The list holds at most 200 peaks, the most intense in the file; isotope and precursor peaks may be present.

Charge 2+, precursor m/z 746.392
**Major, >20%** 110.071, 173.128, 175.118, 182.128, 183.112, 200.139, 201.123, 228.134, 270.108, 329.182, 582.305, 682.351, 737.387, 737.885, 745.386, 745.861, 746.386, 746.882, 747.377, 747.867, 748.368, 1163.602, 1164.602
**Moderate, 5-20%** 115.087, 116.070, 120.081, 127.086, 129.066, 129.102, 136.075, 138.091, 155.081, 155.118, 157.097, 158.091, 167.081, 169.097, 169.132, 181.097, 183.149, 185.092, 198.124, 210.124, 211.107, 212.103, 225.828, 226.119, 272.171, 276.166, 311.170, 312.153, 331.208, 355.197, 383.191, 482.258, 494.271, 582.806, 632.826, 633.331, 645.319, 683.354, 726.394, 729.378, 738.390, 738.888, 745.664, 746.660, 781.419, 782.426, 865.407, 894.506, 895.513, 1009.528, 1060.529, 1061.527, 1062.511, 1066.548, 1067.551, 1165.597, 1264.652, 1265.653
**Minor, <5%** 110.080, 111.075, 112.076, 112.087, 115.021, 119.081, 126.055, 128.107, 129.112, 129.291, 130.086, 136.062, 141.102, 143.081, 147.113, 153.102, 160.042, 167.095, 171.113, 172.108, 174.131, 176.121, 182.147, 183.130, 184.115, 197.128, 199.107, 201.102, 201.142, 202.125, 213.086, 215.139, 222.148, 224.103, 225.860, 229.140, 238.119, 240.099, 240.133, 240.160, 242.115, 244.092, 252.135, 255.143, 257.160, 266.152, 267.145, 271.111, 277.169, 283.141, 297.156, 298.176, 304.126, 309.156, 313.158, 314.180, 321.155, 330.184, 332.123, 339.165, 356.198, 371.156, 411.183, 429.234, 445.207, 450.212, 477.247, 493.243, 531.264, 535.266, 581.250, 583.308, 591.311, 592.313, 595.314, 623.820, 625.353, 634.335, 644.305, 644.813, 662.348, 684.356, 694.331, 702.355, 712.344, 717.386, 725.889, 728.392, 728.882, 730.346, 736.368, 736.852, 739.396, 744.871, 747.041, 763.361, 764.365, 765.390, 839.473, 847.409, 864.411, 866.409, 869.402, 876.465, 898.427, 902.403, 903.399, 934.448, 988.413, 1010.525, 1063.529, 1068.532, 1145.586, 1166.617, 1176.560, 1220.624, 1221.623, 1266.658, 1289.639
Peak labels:
175.118: y1 +R
331.208: y3 +GV
494.271: y4 +Y
595.314: y5 +T
682.351: y6 +S
781.419: y7 +V
894.506: y8 +I
1009.528: y9 +D
1066.548: y10 +G
1163.602: y11 +P
582.305: y11(2+)
1264.652: y12 +T
632.826: y12(2+)
228.134: b2 +QV
329.182: b3 +T
158.091: y1-17
257.160: y2-17
314.180: y3-17
477.247: y4-17
1145.586: y11-18
623.820: y12-18(2+)
210.124: b2-18
211.107: b2-17
311.170: b3-18
312.153: b3-17
581.250: b6-17
200.139: a2
737.387: p-18(2+)
746.386: p(2+)
127.086: internal PG-28
129.102: internal GV-28
155.081: internal PG
157.097: internal GV
171.113: internal TP-28
173.128: internal VT-28
181.097: internal TP-18
183.112: internal VT-18
199.107: internal TP
201.123: internal VT
270.108: internal PGD
298.176: internal VTP
355.197: internal VTPG
371.156: internal TPGD
383.191: internal PGDI
482.258: internal PGDIV
112.087: imm. R-17
129.112: imm. R
136.075: imm. Y
174.131: internal VT-28 iso1
176.121: y1 iso1
184.115: internal VT-18 iso1
201.142: a2 iso1
202.125: internal VT iso1
271.111: internal PGD iso1
313.158: b3-17 iso1
330.184: b3 iso1
356.198: internal VTPG iso1
582.806: y11(2+) iso1
583.308: y11(2+) iso2
633.331: y12(2+) iso1
683.354: y6 iso1
684.356: y6 iso2
737.885: p-18(2+) iso1
738.390: p-18(2+) iso2
738.888: p-18(2+) iso3
746.882: p(2+) iso1
747.377: p(2+) iso2
782.426: y7 iso1
895.513: y8 iso1
1010.525: y9 iso1
1067.551: y10 iso1
1164.602: y11 iso1
1165.597: y11 iso2
1265.653: y12 iso1
1266.658: y12 iso2
Call: QVTPGDIVSTYGVR (confidence 99%)
Bond coverage: 11 of 13; Organism: Homo sapiens; Residues whose order the peaks leave open: Q1-V2, G12-V13

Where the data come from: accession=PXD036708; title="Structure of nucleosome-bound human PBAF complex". The specimen is from Homo sapiens. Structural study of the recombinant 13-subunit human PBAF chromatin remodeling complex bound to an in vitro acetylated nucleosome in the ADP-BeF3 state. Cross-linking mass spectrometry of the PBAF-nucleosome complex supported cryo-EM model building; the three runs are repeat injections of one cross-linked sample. Recorded for this sample: strain: Expi293F; material: purified recombinant PBAF complex bound to acetylated nucleosome; treatment: DSS cross-linking with ADP-BeF3. The protein sample was treated with trypsin for digestion. Instrument used: Q Exactive. Fragmentation used: HCD.